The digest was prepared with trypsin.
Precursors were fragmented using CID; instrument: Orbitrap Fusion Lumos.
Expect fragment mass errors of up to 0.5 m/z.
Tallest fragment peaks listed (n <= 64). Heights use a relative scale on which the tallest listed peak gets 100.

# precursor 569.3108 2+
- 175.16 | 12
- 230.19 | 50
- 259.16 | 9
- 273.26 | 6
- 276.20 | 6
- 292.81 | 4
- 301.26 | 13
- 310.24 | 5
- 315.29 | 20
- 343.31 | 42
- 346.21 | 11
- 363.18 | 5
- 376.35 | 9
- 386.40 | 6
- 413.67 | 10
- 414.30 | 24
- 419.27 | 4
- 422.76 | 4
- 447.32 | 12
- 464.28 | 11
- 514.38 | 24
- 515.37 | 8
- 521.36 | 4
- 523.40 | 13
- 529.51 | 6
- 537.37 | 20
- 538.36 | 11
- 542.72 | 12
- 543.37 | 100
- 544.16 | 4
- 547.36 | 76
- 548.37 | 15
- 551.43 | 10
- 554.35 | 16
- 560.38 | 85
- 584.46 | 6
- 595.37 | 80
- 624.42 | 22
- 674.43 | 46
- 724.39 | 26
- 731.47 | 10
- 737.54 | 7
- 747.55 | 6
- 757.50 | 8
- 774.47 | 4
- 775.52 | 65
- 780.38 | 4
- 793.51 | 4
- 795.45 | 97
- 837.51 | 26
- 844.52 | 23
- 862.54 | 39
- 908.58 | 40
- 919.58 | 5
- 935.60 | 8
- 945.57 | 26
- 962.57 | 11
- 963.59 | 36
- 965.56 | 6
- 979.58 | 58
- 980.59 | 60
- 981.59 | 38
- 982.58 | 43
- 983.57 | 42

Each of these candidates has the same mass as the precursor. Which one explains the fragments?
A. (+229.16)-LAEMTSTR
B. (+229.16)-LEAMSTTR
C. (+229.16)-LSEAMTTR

(+229.16)-LAEMTSTR, option A.

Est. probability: 0.99
Ions assigned: 543.37 (b3); 795.45 (y7); 560.38 (parent-H2O++); 595.37 (y5); 775.52 (b5); 674.43 (b4); 343.31 (b1); 862.54 (b6); 963.59 (b7); 945.57 (b7-H2O); 724.39 (y6); 414.30 (b2); 844.52 (b6-H2O); 315.29 (a1); 447.32 (y4-NH3); 175.16 (y1); 464.28 (y4); 346.21 (y3-NH3); 259.16 (y2-NH3); 935.60 (a7); 757.50 (b5-H2O); 386.40 (a2); 747.55 (a5); 276.20 (y2); 363.18 (y3)